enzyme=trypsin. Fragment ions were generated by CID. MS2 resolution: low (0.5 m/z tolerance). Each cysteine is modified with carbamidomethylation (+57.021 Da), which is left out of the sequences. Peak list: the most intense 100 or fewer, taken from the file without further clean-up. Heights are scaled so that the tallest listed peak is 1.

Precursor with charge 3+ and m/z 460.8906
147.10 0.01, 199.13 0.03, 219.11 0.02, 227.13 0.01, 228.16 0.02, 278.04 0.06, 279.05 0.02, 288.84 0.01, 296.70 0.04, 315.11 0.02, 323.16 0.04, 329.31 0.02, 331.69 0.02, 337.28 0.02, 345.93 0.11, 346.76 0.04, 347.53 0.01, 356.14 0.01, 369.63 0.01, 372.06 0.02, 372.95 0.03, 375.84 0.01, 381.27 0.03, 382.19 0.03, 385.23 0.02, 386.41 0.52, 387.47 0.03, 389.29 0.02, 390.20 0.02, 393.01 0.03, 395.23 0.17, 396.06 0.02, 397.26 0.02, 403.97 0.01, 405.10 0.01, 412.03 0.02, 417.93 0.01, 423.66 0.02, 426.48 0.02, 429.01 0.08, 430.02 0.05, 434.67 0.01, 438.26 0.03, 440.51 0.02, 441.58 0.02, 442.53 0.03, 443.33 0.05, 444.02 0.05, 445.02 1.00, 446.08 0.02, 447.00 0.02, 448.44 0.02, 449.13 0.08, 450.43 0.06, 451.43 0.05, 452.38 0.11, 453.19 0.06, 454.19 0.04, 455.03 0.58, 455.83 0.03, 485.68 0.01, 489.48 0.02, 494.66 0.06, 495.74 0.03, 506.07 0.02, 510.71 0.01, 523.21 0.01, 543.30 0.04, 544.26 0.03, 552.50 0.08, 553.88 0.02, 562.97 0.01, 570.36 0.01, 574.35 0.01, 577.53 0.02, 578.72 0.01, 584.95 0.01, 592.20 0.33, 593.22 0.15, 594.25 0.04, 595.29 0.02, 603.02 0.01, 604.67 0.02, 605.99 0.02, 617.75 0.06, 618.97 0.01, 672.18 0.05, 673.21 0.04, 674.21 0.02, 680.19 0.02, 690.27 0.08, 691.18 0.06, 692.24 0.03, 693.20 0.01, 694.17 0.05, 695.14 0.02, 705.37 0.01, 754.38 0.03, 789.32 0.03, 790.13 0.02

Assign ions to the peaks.
m/z 455.03: prec-H2O^3
m/z 386.41: b7-H2O^2
m/z 592.20: y5
m/z 395.23: b7^2
m/z 593.22: y5 13C
m/z 345.93: b6^2 or y6^2
m/z 690.27: b6
m/z 552.50: b10^2
m/z 429.01: y8-H2O^2
m/z 278.04: y2
m/z 393.01: y3
m/z 789.32: b7
m/z 506.07: b4
m/z 790.13: b7 13C

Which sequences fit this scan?
RFSDPSVQADMK [almost certain, 99%]